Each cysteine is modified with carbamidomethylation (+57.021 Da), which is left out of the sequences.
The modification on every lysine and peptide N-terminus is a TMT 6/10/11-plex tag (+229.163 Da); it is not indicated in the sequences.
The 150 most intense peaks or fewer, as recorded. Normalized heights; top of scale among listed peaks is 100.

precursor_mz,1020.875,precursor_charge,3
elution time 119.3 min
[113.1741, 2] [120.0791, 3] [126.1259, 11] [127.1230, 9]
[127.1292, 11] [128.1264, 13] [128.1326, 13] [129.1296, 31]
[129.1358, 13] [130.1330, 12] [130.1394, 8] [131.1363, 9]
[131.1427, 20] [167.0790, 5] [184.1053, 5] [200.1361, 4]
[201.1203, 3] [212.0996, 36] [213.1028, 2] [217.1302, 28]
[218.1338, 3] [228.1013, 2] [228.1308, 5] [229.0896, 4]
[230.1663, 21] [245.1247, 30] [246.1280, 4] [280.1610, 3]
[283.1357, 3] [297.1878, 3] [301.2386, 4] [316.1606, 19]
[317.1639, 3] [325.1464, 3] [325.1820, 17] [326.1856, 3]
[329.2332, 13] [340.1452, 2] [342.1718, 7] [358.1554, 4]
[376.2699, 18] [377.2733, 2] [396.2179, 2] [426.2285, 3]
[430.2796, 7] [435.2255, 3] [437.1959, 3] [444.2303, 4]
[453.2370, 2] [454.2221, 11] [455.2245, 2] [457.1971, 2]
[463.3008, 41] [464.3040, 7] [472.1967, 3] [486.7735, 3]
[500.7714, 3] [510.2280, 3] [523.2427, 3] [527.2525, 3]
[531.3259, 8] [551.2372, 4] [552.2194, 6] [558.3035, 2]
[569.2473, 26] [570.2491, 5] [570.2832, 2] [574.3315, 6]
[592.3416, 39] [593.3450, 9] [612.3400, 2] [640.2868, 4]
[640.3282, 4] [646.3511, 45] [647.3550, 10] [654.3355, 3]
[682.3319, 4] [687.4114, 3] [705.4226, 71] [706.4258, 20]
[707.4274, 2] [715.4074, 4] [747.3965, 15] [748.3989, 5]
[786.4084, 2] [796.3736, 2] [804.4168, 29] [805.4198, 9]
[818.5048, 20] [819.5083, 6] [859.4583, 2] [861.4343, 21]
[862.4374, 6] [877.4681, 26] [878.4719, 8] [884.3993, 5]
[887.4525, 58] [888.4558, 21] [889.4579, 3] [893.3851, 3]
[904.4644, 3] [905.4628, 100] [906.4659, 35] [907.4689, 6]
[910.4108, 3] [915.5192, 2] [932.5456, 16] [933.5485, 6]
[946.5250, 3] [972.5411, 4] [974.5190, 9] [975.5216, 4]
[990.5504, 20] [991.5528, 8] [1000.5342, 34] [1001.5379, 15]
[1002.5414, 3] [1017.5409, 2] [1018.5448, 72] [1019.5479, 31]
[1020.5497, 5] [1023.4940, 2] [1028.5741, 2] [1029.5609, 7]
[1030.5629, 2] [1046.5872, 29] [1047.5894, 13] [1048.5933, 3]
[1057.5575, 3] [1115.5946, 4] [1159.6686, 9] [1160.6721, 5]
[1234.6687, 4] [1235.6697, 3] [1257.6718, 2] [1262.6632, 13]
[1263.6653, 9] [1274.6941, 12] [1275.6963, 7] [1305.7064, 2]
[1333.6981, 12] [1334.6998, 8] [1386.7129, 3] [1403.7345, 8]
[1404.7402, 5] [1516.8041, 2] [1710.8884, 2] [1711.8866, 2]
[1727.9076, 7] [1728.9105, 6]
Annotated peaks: 376.2699: y1 +K | 463.3008: y2 +S | 592.3416: y3 +E | 705.4226: y4 +L | 818.5048: y5 +I | 932.5456: y6 +N | 1046.5872: y7 +N | 1159.6686: y8 +I | 1274.6941: y9 +D | 1403.7345: y10 +E | 1516.8041: y11 +L | 1727.9076: y13 +PN | 329.2332: b1 +V | 430.2796: b2 +T | 531.3259: b3 +T | 646.3511: b4 +D | 747.3965: b5 +T | 804.4168: b6 +G | 905.4628: b7 +T | 1018.5448: b8 +I | 1115.5946: b9 +P | 1262.6632: b10 +F | 1333.6981: b11 +A | 574.3315: y3-H2O | 687.4114: y4-H2O | 915.5192: y6-NH3 | 1028.5741: y7-H2O | 1029.5609: y7-NH3 | 1257.6718: y9-NH3 | 1386.7129: y10-NH3 | 1710.8884: y13-NH3 | 786.4084: b6-H2O | 887.4525: b7-H2O | 1000.5342: b8-H2O | 301.2386: a1 | 877.4681: a7 | 990.5504: a8 | 1234.6687: a10 | 1305.7064: a11 | 184.1053: internal-PN-CO | 200.1361: internal-NL-CO | 212.0996: internal-PN | 217.1302: internal-PF-CO | 228.1308: internal-NL | 229.0896: internal-NN | 245.1247: internal-PF | 283.1357: internal-APN | 316.1606: internal-PFA | 325.1820: internal-PNL | 340.1452: internal-LED-H2O | 342.1718: internal-INN | 358.1554: internal-LED | 396.2179: internal-APNL | 454.2221: internal-PNLE | 457.1971: internal-DINN | 472.1967: internal-NLED | 527.2525: internal-PFAPN | 569.2473: internal-PNLED | 682.3319: internal-PNLEDI | 120.0791: imm(F) | 230.1663: tag ion | 126.1259: reporter ion | 127.1230: reporter ion | 127.1292: reporter ion | 128.1264: reporter ion | 128.1326: reporter ion | 129.1296: reporter ion | 129.1358: reporter ion | 130.1330: reporter ion | 130.1394: reporter ion | 131.1363: reporter ion | 131.1427: reporter ion | 213.1028: internal-PN isotope | 218.1338: internal-PF-CO isotope | 246.1280: internal-PF isotope | 317.1639: internal-PFA isotope | 326.1856: internal-PNL isotope | 377.2733: y1 isotope | 455.2245: internal-PNLE isotope | 464.3040: y2 isotope | 570.2491: internal-PNLED isotope | 593.3450: y3 isotope | 647.3550: b4 isotope | 706.4258: y4 isotope | 707.4274: y4 2nd isotope | 748.3989: b5 isotope | 805.4198: b6 isotope | 819.5083: y5 isotope | 878.4719: a7 isotope | 888.4558: b7-H2O isotope | 889.4579: b7-H2O 2nd isotope | 906.4659: b7 isotope | 907.4689: b7 2nd isotope | 933.5485: y6 isotope | 991.5528: a8 isotope | 1001.5379: b8-H2O isotope | 1002.5414: b8-H2O 2nd isotope | 1019.5479: b8 isotope | 1020.5497: b8 2nd isotope | 1030.5629: y7-NH3 isotope | 1047.5894: y7 isotope | 1048.5933: y7 2nd isotope | 1160.6721: y8 isotope | 1235.6697: a10 isotope | 1263.6653: b10 isotope | 1275.6963: y9 isotope | 1334.6998: b11 isotope | 1404.7402: y10 isotope | 1711.8866: y13-NH3 isotope | 1728.9105: y13 isotope
Best match: VTTDTGTIPFAPNLEDINNILESK
Probability correct: 99%
Mods: only the fixed ones; Elemental formula: C130[13C]8H224N30[15N]2O45; Backbone bonds with an ion: 22 of 23; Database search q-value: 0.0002; Protein's organism: Mus musculus

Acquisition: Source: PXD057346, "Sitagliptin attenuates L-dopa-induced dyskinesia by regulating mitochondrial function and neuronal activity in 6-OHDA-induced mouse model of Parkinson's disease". Taxon: Mus musculus. Sample conditions: run type: fraction series; material: striatum; mixed conditions: vehicle + L-dopa and sitagliptin + L-dopa; fraction: fraction 09. enzyme=trypsin. The peptide ions were fragmented by HCD; the mass spectrometer was Orbitrap Exploris 240.